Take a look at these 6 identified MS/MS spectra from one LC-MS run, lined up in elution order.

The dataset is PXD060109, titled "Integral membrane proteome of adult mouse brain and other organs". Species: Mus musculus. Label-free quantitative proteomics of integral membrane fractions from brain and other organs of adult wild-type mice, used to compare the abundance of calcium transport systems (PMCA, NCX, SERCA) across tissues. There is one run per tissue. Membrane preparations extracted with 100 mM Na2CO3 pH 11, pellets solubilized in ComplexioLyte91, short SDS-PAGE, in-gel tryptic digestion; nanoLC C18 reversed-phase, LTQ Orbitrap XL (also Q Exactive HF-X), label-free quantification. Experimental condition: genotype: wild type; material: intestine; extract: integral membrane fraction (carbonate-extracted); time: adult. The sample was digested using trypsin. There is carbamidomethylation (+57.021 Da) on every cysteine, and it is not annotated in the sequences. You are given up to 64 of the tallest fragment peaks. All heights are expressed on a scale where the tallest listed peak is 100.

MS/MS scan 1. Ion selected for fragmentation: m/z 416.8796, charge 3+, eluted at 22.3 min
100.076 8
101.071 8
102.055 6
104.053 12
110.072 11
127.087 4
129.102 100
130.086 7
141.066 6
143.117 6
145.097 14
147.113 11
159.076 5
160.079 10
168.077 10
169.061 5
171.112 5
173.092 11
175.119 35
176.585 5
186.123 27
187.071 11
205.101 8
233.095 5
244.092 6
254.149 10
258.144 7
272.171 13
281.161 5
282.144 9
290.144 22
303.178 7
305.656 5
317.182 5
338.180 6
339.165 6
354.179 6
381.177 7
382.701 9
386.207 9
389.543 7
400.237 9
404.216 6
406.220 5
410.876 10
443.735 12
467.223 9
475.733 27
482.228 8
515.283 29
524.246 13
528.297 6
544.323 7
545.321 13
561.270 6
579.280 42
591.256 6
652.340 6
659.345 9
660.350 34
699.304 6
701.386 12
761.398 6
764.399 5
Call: QGLGEGKPTSM[+15.9949]K
Confidence: 0.99
Could also be: none found
From protein: Cytochrome P450 3A13 (Cyp3a13, Q64464)
Order not fixed by the main ion series: Q1-L3, G4-E5, G6-K7, S10-M11
Peak assignments: y1 at 147.113, y3 at 381.177, y4 at 482.228, y5 at 579.280, y5^2 at 290.144, y7 at 764.399, y7^2 at 382.701, y9^2 at 475.733, y1-18 at 129.102, y1-17 at 130.086, y3-64 at 317.182, y5-64 at 515.283, y5-18 at 561.270, y5-64^2 at 258.144, y9-64^2 at 443.735, b2-18 at 168.077, b2-17 at 169.061, b3-18 at 281.161, b3-17 at 282.144, b4-18 at 338.180, b4-17 at 339.165, b5-18 at 467.223, b6-18 at 524.246, b7-18 at 652.340, a1 at 101.071, parent-18^3 at 410.876, GEG internal at 244.092, imm(E) at 102.055, imm(M) at 104.053

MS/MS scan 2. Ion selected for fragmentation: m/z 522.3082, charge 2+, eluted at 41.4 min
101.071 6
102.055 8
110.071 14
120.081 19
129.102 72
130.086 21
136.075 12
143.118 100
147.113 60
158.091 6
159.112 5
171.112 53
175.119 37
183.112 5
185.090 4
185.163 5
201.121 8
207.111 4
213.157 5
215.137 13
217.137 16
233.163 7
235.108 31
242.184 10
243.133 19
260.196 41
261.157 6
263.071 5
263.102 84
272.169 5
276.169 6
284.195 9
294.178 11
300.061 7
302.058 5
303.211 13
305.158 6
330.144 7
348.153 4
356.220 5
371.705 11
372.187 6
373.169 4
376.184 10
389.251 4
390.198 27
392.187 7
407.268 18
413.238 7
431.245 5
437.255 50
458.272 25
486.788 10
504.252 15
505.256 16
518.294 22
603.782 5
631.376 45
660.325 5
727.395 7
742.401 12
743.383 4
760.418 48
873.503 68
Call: AVLEIKNEK
Confidence: 0.99
Could also be: none found
From protein: Microtubule-associated tumor suppressor 1 homolog (Mtus1, Q5HZI1)
Order not fixed by the main ion series: N7-E8
Peak assignments: y1 at 147.113, y3 at 390.198, y4 at 518.294, y5 at 631.376, y6 at 760.418, y7 at 873.503, y7^2 at 437.255, y8^2 at 486.788, b2 at 171.112, b3 at 284.195, b4 at 413.238, y1-18 at 129.102, y1-17 at 130.086, y3-18 at 372.187, y3-17 at 373.169, y6-18 at 742.401, y6-18^2 at 371.705, a2 at 143.118, VL-28 internal at 185.163, VL internal at 213.157, LE-28 internal at 215.137, IK internal at 242.184, LE internal at 243.133, LEI internal at 356.220, imm(E) at 102.055

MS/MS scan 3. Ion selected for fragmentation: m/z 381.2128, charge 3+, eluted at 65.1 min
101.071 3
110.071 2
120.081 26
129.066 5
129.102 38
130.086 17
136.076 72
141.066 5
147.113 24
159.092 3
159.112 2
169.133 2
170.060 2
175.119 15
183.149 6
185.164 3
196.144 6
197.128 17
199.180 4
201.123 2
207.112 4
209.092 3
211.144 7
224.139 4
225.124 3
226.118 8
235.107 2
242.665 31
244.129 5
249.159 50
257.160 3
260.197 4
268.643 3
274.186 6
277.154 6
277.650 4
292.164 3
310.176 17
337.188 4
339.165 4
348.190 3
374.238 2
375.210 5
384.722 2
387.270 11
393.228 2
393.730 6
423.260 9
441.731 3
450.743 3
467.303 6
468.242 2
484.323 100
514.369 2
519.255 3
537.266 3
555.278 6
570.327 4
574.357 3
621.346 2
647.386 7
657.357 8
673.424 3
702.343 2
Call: QIDKSFLYK
Confidence: 0.99
Could also be: none found
Order not fixed by the main ion series: Q1-I2
Peak assignments: y1 at 147.113, y2 at 310.176, y3 at 423.260, y4 at 570.327, y5 at 657.357, y6^2 at 393.228, y7^2 at 450.743, y1-18 at 129.102, y1-17 at 130.086, y2-18 at 292.164, y4-17^2 at 277.154, y6-17^2 at 384.722, b2-18 at 224.139, b2-17 at 225.124, b3-18 at 339.165, b4-17 at 468.242, b5-17 at 555.278, b5-18^2 at 277.650, b6-17 at 702.343, a1 at 101.071, parent-18^3 at 375.210, SFL internal at 348.190, imm(F) at 120.081, imm(Y) at 136.076

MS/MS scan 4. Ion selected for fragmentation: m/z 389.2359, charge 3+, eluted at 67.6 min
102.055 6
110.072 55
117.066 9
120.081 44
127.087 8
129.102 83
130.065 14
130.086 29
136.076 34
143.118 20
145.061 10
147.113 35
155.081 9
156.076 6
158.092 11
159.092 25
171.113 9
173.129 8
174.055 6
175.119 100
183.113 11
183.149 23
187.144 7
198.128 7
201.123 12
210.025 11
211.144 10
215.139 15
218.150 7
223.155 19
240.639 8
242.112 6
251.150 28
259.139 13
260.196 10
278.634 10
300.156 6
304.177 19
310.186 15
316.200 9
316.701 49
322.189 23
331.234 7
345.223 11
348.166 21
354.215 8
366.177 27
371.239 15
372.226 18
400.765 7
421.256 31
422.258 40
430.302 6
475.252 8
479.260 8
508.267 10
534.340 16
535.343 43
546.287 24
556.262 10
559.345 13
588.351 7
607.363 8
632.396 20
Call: HLDLKEVALK
Confidence: 0.99
Could also be: none found
From protein: Atlastin-2 (Atl2, Q6PA06)
Order not fixed by the main ion series: H1-L2
Peak assignments: y1 at 147.113, y2 at 260.196, y3 at 331.234, y4 at 430.302, y5 at 559.345, y7^2 at 400.765, b2 at 251.150, b3 at 366.177, b4 at 479.260, y1-18 at 129.102, y1-17 at 130.086, b3-18 at 348.166, a2 at 223.155, EVA internal at 300.156, imm(E) at 102.055, imm(H) at 110.072

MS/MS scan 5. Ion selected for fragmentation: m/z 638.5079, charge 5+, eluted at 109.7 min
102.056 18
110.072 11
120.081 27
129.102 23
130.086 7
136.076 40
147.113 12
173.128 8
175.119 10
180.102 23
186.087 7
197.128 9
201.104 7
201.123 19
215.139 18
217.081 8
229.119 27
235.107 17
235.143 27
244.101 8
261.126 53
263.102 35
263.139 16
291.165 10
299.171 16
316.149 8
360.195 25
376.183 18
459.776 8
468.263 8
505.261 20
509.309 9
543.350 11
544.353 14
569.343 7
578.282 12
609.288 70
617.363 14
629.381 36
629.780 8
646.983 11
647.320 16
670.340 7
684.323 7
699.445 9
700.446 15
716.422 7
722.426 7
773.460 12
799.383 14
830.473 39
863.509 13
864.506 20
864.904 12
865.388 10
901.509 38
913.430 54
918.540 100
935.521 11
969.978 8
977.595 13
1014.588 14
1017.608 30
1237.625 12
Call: YVLSDIDSEVELPMEEHEGVHFKPSSSK
Confidence: 0.90
Could also be: none found
From protein: Melanoma inhibitory activity protein 2 (Mia2, Q91ZV0)
Order not fixed by the main ion series: Y1-V2, L3-D5, I6-E11, H17-K23, P24-S27
Peak assignments: y1 at 147.113, y5 at 505.261, y12^2 at 670.340, y14^2 at 799.383, y15^2 at 864.904, y16^2 at 913.430, y16^3 at 609.288, y17^2 at 969.978, y17^3 at 646.983, b2 at 263.139, b5 at 578.282, y1-18 at 129.102, y1-17 at 130.086, a2 at 235.143, LSD internal at 316.149, imm(E) at 102.056, imm(H) at 110.072, imm(F) at 120.081, imm(Y) at 136.076, y17^3 M+1 at 647.320

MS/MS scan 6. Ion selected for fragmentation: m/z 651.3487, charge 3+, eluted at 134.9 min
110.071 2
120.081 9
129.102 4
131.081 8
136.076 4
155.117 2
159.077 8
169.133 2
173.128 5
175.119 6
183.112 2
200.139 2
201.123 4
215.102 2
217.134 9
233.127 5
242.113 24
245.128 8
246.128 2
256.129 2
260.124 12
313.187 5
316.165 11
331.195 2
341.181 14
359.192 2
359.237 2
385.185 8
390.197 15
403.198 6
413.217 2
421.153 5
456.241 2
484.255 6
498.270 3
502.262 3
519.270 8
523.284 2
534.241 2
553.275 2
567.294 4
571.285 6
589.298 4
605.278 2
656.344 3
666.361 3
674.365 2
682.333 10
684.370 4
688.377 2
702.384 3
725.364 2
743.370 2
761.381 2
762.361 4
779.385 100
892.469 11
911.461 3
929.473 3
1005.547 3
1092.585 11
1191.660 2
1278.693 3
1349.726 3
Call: SATVPFASVSLIPYCLAR
Confidence: 0.99
Could also be: none found
From protein: Glucose-6-phosphatase catalytic subunit 1 (G6pc1, P35576)
Order not fixed by the main ion series: S1-A2, L16-A17
Peak assignments: y1 at 175.119, y3 at 359.237, y4 at 519.270, y5 at 682.333, y6 at 779.385, y6^2 at 390.197, y7 at 892.469, y8 at 1005.547, y9 at 1092.585, y10 at 1191.660, y11 at 1278.693, y12 at 1349.726, b2 at 159.077, b3 at 260.124, b4 at 359.192, b5 at 456.241, b8 at 761.381, y6-17 at 762.361, y12-18^2 at 666.361, b3-18 at 242.113, b4-18 at 341.181, b7-18 at 656.344, b8-18 at 743.370, b10-18 at 929.473, a2 at 131.081, a4 at 331.195, TV-28 internal at 173.128, TV-18 internal at 183.112, TV internal at 201.123, PF-28 internal at 217.134, PF internal at 245.128, PFA internal at 316.165, PFAS internal at 403.198, PYC internal at 421.153, PFASV internal at 502.262, IPYC internal at 534.241, PFASVS internal at 589.298, PYCLA internal at 605.278, imm(F) at 120.081, imm(Y) at 136.076